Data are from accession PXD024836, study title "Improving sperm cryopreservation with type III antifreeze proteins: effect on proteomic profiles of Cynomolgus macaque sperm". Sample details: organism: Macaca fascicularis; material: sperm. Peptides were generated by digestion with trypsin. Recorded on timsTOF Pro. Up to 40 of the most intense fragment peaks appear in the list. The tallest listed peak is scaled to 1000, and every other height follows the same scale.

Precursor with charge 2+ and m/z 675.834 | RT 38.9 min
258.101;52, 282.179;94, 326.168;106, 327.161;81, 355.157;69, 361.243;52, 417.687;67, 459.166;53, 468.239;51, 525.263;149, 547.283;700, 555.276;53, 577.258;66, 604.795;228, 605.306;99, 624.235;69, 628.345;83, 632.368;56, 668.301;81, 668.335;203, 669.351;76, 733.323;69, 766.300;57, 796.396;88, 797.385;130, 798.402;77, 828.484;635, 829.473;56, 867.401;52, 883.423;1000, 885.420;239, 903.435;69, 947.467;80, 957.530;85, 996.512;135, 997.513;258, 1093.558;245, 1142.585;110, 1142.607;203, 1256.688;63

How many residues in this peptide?
Residue count: 12.

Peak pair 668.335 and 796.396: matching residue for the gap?
A difference of 128.061 is observed; it matches glutamine (Q), residue mass 128.059.

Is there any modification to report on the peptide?
Yes. What should be reported: carbamidomethylation on C8.

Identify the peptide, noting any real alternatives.
AADPISQC(+57.02)FTLK (high, 99%)

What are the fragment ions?
258.101: b3, 326.168: internal DPI, 327.161: a4, 355.157: b4, 361.243: y3, 468.239: b5, 547.283: y9^2, 555.276: b6, 604.795: y10^2, 668.335: y5, 733.323: internal PISQC(+57.02)F, 796.396: y6, 883.423: y7, 996.512: y8, 1093.558: y9

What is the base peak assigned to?
The m/z 883.423 peak is y7, meaning the last 7 residues (SQCFTLK), charge 1+.

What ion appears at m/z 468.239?
m/z: 468.239 | Ion: b5 | Description: the first 5 residues (AADPI), charge 1+